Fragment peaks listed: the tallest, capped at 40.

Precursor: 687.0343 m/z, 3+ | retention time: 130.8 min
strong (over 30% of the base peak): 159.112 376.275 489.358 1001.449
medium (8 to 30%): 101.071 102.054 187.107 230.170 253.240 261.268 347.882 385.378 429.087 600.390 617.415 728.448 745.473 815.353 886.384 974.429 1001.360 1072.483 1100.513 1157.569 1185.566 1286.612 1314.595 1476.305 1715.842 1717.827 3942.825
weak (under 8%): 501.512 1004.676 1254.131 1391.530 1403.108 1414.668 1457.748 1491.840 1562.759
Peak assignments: 376.275 = y1 +K[TMT6plex]; 489.358 = y2 +L; 617.415 = y3 +Q; 745.473 = y4 +Q; 187.107 = b2 +SV; 1001.449 = b9; 1072.483 = b10 +A; 1185.566 = b11 +L; 1314.595 = b12 +E; 600.390 = y3-NH3; 728.448 = y4-NH3; 159.112 = a2; 1157.569 = a11; 1286.612 = a12; 101.071 = immonium Q; 102.054 = immonium E; 230.170 = intact tag
Rank 1: SVADDERIDALEQQLK[TMT6plex] (99%)
Mods: a TMT 6/10/11-plex tag on K16
Elemental formula: C84[13C]4H148N23[15N]O32
Monoisotopic mass: 2058.0796 Da
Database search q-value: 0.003
Species: Mytilus galloprovincialis
Observed mass: 2058.081 Da
Order not fixed by the main ion series: S1-V2, A3-D9

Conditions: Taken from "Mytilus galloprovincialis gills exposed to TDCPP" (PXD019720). In terms of species, the sample is from Mytilus galloprovincialis. Recorded for this sample: run type: fraction series; material: gills; mixed conditions: control, solvent control (acetone) and TDCPP 10 µg/L at 7 and 28 days; extract: high pH reversed-phase peptide fraction; fraction: fraction 1. Digested with trypsin. Data acquired on LTQ Orbitrap Elite.